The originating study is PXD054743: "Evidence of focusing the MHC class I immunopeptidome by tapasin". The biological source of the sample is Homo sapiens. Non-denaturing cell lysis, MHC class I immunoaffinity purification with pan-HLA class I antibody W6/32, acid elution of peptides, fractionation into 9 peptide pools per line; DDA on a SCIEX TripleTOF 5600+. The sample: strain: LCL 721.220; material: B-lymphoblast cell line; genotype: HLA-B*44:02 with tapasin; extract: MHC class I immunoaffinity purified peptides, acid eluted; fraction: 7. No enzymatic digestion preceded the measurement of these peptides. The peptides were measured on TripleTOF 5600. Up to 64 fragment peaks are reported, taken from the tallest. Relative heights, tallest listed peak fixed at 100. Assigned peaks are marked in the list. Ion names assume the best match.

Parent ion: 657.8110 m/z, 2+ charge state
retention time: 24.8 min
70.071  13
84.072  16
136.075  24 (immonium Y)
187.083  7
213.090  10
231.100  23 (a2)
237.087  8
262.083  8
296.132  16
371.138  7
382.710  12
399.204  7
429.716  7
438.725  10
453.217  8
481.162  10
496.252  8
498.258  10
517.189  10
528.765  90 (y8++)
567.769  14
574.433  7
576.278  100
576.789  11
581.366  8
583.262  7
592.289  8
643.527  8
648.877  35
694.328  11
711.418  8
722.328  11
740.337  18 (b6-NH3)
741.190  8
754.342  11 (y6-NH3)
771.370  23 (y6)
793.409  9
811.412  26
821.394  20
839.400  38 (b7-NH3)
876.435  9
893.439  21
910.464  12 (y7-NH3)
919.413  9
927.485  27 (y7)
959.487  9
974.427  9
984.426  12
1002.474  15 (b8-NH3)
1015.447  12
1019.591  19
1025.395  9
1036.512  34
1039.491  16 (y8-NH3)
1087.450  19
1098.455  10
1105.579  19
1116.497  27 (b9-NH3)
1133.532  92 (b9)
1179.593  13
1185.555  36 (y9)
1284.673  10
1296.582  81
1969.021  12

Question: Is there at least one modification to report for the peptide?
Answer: None.

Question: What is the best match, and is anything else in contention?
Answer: EEERGRVYNY - 99%

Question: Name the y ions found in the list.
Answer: y6, y7, y8 and y9.

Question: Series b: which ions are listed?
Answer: b9.

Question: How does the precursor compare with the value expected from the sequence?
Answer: From the calculated m/z, 657.8073, an error of +5.6 ppm follows.

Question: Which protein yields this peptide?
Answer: Cytospin-A (SPECC1L, Q69YQ0), residues 801 to 810.